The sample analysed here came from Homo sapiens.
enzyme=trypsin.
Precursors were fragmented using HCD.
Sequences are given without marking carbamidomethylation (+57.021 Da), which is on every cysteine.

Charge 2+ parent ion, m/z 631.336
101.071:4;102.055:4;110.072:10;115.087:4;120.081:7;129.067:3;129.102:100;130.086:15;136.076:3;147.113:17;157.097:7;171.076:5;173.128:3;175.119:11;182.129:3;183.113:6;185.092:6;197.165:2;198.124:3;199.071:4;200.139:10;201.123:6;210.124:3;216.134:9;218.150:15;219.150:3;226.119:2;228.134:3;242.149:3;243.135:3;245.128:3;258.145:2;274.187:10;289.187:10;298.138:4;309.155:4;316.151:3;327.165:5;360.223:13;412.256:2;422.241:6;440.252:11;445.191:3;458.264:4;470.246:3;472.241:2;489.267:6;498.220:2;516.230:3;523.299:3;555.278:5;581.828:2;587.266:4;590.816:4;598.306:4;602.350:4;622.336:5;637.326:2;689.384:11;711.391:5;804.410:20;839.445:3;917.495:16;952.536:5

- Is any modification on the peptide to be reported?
  Negative.

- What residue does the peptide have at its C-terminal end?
  K = lysine.

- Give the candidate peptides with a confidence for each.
  ESKLDSLEAAAK (0.99)

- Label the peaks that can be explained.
  y1-H2O 129.102, y8 804.410, y1 147.113, y9 917.495, y2 218.150, y1-NH3 130.086, y4 360.223, y7 689.384, b4-H2O 440.252, y2-H2O 200.139, y3 289.187, y2-NH3 201.123, y5 489.267, b5-H2O 555.278, b3-H2O 327.165, parent-H2O++ 622.336, a1 102.055, LDS-H2O internal 298.138, b2-H2O 199.071, b4 458.264, y6 602.350, DSLE internal 445.191, y10++ 523.299, LDS internal 316.151, y5-NH3 472.241

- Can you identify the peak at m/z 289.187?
  m/z 289.187 is labelled y3, which refers to the last 3 residues (AAK), charge 1+.

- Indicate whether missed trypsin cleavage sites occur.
  1 found, after K3.

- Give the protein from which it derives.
  Myosin light chain kinase, smooth muscle (MYLK, Q15746), residues 282 to 293.